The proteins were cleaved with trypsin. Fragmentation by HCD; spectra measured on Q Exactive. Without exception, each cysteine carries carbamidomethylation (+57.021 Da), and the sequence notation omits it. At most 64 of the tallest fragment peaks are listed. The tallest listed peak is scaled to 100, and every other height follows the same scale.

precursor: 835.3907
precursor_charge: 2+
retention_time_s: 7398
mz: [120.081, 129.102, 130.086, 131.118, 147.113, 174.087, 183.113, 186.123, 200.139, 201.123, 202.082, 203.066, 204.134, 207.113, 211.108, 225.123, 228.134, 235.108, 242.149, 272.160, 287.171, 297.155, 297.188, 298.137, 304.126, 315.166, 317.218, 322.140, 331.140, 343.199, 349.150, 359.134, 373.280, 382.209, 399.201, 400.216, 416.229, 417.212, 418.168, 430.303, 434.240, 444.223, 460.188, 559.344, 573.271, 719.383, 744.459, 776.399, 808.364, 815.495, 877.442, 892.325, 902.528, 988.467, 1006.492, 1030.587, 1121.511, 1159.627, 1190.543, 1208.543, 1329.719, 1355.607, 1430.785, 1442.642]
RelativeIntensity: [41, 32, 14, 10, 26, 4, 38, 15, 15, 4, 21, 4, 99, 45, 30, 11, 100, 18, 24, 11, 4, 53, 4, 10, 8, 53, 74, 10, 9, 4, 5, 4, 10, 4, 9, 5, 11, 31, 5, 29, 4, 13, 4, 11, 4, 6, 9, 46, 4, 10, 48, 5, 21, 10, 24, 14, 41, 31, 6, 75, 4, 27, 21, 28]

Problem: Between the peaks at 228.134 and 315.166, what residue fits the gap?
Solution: Measured gap 87.032 versus residue mass 87.032: a match to serine (S).

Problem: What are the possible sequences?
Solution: LNSFSDETGCEILGK [almost certain]

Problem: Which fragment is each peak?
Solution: 147.113 = y1, 204.134 = y2, 317.218 = y3, 430.303 = y4, 559.344 = y5, 776.399 = y7, 877.442 = y8, 1006.492 = y9, 1121.511 = y10, 1208.543 = y11, 1355.607 = y12, 1442.642 = y13, 228.134 = b2, 315.166 = b3, 129.102 = y1-H2O, 130.086 = y1-NH3, 186.123 = y2-H2O, 988.467 = y9-H2O, 1190.543 = y11-H2O, 211.108 = b2-NH3, 297.155 = b3-H2O, 298.137 = b3-NH3, 444.223 = b4-H2O, 200.139 = a2, 287.171 = a3, 174.087 = internal-NS-CO, 202.082 = internal-NS, 203.066 = internal-SD, 207.113 = internal-SF-CO, 235.108 = internal-SF, 304.126 = internal-SFS-H2O, 322.140 = internal-SFS, 331.140 = internal-NSF-H2O, 349.150 = internal-NSF, 460.188 = internal-GCEI, 120.081 = imm. F

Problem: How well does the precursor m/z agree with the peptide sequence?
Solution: Referenced to the computed m/z of 835.3905, the error is +0.2 ppm.

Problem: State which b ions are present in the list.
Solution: b2 and b3.

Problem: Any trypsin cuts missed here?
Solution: Missed cleavages: none.

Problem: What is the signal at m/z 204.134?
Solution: You are looking at y2 at m/z 204.134, which corresponds to the last 2 residues (GK), charge 1+.